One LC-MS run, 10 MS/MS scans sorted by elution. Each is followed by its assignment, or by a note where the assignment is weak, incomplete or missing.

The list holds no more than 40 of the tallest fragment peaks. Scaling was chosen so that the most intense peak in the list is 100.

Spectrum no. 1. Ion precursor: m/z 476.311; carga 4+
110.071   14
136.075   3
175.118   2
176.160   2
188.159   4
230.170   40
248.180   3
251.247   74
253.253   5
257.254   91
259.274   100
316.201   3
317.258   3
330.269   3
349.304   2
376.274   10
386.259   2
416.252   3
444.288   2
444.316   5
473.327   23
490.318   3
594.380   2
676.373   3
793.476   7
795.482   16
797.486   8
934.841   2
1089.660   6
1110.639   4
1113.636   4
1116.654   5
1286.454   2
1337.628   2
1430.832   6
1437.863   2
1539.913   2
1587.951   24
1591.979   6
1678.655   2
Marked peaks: 230.170 (whole tag), 473.327 (y2), 376.274 (y1), 416.252 (b3++)
ID: (tmt)-EK(tmt)DIQK(tmt)PK(tmt)
How sure: 55%

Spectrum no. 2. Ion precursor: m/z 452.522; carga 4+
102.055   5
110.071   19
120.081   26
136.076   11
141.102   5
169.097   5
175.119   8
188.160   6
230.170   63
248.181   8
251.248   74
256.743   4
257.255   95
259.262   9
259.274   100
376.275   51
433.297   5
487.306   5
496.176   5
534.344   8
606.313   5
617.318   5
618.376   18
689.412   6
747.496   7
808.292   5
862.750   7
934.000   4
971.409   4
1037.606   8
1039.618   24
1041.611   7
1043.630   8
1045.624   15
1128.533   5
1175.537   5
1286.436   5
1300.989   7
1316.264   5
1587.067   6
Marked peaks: no assignments
ID: no confident match

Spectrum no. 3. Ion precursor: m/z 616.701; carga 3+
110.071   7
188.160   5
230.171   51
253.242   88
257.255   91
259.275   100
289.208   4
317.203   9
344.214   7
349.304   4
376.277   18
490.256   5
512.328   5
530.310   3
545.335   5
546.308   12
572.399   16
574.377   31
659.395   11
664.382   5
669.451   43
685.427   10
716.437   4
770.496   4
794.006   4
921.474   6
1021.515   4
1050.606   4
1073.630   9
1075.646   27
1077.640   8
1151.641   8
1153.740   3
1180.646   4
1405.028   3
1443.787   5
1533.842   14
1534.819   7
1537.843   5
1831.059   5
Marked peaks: 230.171 (whole tag), 669.451 (y4), 376.277 (y1), 572.399 (y3), 317.203 (b1), 289.208 (a1), 770.496 (y5)
ID: (tmt)-SMSK(tmt)GETPPVK(tmt)
How sure: 90%
Modified residues: a TMT 6/10/11-plex tag on the N-terminus, a TMT 6/10/11-plex tag on K4 and a TMT 6/10/11-plex tag on K11 | Formula: C73[13C]12H145N16[15N]3O23S

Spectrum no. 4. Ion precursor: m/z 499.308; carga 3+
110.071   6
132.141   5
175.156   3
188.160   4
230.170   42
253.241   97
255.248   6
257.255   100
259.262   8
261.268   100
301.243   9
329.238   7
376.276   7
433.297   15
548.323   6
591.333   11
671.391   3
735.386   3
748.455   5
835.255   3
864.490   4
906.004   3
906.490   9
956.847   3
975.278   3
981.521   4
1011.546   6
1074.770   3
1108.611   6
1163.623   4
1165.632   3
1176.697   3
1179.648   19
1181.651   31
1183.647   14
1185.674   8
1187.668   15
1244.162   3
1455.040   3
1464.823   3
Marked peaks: 230.170 (whole tag), 433.297 (y2), 591.333 (b3), 301.243 (a1), 376.276 (y1), 329.238 (b1), 548.323 (y3), 748.455 (parent++)
ID: (tmt)-VFDK(tmt)DGK(tmt)
How sure: 75%

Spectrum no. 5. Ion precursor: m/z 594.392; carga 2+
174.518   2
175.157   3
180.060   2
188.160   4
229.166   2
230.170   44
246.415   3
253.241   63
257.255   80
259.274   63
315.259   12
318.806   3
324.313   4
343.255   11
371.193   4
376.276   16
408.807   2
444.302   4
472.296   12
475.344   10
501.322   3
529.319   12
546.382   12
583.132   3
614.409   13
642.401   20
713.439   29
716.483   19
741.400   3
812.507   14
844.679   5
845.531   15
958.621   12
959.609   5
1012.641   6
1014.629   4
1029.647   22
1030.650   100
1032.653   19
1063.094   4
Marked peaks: 230.170 (whole tag), 713.439 (b5), 642.401 (b4), 716.483 (y5), 376.276 (y1), 845.531 (y6), 812.507 (b6), 614.409 (a4), 529.319 (b3), 546.382 (y3), 472.296 (b2), 315.259 (a1), 343.255 (b1), 475.344 (y2), 371.193 (internal EGLA), 444.302 (a2), 501.322 (a3)
ID: (tmt)-LEGLAVK(tmt)
How sure: 85%
Modified residues: a TMT 6/10/11-plex tag on the N-terminus and a TMT 6/10/11-plex tag on K7 | Formula: C49[13C]8H100N10[15N]2O14

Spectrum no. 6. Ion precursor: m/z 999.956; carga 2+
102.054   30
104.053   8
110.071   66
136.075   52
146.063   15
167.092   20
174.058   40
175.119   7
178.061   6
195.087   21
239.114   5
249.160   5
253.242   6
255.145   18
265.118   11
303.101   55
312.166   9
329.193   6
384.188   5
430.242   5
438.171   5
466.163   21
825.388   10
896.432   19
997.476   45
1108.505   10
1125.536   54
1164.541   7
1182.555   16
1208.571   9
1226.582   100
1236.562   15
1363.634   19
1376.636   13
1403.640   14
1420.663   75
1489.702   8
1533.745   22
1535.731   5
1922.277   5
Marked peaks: no assignments
ID: not identified

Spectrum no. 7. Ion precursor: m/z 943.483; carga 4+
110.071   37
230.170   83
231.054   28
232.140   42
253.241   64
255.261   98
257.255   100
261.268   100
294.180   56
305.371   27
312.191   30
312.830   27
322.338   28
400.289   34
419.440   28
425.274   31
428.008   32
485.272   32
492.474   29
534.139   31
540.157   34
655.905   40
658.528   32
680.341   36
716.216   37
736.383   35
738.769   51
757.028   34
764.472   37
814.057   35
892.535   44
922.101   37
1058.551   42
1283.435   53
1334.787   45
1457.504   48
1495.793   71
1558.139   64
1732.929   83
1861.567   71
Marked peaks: no assignments
ID: no reliable match

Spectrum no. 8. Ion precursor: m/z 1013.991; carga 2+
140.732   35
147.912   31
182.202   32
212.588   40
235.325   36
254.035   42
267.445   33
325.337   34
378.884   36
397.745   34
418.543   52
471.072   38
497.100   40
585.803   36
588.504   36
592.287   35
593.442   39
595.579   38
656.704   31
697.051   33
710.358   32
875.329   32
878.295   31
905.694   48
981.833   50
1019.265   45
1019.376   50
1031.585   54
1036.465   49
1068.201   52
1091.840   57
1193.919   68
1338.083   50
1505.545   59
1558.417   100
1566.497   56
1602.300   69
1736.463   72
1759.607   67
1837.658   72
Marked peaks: no assignments
ID: not identified

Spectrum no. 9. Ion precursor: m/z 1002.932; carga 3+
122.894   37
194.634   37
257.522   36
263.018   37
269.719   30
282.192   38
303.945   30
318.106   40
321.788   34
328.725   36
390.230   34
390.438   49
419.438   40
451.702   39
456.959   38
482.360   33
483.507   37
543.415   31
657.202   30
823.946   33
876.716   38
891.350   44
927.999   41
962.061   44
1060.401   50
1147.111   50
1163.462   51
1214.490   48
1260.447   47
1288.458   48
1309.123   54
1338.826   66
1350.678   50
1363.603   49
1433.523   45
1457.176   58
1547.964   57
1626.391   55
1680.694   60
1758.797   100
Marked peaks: no assignments
ID: no peptide assigned

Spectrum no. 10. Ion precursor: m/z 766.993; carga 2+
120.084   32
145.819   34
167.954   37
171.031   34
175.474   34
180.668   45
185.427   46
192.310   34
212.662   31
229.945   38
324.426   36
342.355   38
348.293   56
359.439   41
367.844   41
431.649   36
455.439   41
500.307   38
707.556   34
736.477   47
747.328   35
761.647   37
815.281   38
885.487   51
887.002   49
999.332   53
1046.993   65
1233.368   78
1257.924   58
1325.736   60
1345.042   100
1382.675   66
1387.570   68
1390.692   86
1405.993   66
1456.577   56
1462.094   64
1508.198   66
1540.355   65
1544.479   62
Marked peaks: no assignments
ID: unknown

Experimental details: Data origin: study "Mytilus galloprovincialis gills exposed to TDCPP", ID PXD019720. The biological material was derived from Mytilus galloprovincialis. Recorded for this sample: run type: fraction series; material: gills; mixed conditions: control, solvent control (acetone) and TDCPP 10 µg/L at 7 and 28 days; extract: high pH reversed-phase peptide fraction; fraction: fraction 6. Proteins were subjected to digestion with trypsin. What were the spectra measured on? LTQ Orbitrap Elite.